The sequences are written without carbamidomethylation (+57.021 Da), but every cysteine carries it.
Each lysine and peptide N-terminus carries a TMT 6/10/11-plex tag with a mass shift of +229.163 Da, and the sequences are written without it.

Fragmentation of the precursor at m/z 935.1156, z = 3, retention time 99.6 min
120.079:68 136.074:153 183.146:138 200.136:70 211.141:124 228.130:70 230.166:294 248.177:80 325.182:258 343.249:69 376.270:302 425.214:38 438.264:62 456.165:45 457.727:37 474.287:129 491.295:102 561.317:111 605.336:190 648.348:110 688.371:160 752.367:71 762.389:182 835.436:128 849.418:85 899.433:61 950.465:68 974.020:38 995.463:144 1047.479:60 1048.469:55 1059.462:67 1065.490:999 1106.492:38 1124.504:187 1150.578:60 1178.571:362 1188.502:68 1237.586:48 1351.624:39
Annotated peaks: 376.270 -> y1, 491.295 -> y2, 605.336 -> y3, 752.367 -> y4, 899.433 -> y5, 1059.462 -> y6, 1188.502 -> y7, 343.249 -> b1, 474.287 -> b2, 561.317 -> b3, 648.348 -> b4, 762.389 -> b5, 849.418 -> b6, 950.465 -> b7, 1065.490 -> b8, 1178.571 -> b9, 688.371 -> y4-CH4SO, 835.436 -> y5-CH4SO, 995.463 -> y6-CH4SO, 1124.504 -> y7-CH4SO, 1237.586 -> y8-CH4SO, 1351.624 -> y9-CH4SO, 1047.479 -> b8-H2O, 1048.469 -> b8-NH3, 1150.578 -> a9, 183.146 -> internal LP-CO, 200.136 -> internal LN-CO, 211.141 -> internal LP, 228.130 -> internal LN, 325.182 -> internal PLN, 438.264 -> internal LPLN, 120.079 -> immonium F, 230.166 -> intact tag
Peptide candidates:
1. LMSSNSTDLPLNIECFM[+15.9949]NDK (confidence 0.99)
Mods: oxidation on M17
Mass error: -14.0 ppm
Backbone bonds with an ion: 16 of 19
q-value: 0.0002
Taxon: Mus musculus

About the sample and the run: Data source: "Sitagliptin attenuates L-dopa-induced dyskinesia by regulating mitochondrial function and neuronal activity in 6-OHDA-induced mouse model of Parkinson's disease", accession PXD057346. Biological source: Mus musculus. The sample: run type: fraction series; material: striatum; mixed conditions: vehicle + L-dopa and sitagliptin + L-dopa; fraction: fraction 05. Cleavage enzyme: trypsin. Acquisition: HCD on Orbitrap Exploris 240.